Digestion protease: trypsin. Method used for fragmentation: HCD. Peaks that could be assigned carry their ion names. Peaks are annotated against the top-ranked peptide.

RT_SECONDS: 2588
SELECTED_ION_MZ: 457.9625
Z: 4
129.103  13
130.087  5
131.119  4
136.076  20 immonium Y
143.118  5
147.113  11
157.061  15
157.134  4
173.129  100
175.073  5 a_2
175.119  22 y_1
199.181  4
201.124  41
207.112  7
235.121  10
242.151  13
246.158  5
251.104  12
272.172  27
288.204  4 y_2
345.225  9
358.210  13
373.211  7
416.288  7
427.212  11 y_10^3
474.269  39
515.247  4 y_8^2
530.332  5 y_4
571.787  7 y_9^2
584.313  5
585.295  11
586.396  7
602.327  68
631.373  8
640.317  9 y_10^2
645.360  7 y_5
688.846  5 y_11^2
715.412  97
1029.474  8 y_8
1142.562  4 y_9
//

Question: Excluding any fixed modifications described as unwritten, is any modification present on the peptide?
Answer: Yes. To be listed: carbamidomethylation on C9.

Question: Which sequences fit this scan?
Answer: {"SDYSPHISC[Carbamidomethyl]HDELLR": "near certain"}